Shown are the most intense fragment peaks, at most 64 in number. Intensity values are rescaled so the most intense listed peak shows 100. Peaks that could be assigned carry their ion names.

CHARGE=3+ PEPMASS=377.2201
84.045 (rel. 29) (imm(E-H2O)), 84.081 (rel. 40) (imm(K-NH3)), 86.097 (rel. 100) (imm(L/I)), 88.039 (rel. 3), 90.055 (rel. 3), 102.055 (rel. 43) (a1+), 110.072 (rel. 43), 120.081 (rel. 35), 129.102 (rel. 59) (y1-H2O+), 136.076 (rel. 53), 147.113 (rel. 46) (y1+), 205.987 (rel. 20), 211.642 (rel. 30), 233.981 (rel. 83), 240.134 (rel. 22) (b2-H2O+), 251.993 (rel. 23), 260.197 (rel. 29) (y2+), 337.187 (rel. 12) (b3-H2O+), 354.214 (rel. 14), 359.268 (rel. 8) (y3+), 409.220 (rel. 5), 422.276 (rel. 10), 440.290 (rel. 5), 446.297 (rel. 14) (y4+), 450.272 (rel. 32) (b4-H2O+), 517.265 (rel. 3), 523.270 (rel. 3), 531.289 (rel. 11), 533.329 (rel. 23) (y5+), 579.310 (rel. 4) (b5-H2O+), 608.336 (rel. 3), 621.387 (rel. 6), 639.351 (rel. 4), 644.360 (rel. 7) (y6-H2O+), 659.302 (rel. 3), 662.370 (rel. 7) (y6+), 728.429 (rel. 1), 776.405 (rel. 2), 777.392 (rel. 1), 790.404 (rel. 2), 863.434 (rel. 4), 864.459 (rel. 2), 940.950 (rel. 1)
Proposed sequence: EKPIESSVIK
Confidence: high
Also possible: none found
Chemical formula: C50H88N12O17
Error: -0.5 ppm
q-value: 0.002
Precursor neutral mass: 1128.638 Da

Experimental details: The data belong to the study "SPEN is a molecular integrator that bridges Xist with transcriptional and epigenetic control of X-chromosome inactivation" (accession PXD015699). This sample is of Mus musculus origin. Sample details: material: nuclear extract; extract: GFP-trap immunoprecipitate. The protease here was trypsin. Tandem mass spectra were obtained on Q Exactive HF-X by means of HCD fragmentation.